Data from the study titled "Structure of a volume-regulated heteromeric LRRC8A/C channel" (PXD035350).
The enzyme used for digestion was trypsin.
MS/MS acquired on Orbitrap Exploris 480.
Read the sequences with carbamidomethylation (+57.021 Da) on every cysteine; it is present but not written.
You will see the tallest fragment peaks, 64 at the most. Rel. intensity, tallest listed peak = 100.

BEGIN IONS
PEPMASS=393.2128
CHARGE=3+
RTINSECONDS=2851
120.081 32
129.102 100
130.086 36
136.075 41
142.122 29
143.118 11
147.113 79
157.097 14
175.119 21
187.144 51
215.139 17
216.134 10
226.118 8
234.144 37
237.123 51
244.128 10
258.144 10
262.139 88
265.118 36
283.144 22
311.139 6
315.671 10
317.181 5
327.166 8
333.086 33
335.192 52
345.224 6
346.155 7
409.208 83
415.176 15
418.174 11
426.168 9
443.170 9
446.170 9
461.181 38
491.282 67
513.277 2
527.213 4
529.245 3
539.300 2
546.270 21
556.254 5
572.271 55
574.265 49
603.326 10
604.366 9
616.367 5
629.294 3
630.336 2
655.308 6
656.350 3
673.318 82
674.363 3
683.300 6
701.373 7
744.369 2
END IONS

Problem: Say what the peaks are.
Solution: 147.113 y1 +K, 234.144 y2 +S, 335.192 y3 +T, 491.282 y5 +GV, 604.366 y6 +L, 346.155 b3 +KCG, 461.181 b4 +D, 574.265 b5 +I, 744.369 b7 +LG, 129.102 y1-H2O, 130.086 y1-NH3, 216.134 y2-H2O, 317.181 y3-H2O, 443.170 b4-H2O, 556.254 b5-H2O, 546.270 a5, 258.144 internal-GVT, 333.086 internal-CGD, 446.170 internal-CGDI

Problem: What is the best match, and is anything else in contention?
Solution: KCGDILGVTSK
How sure: firm, 99%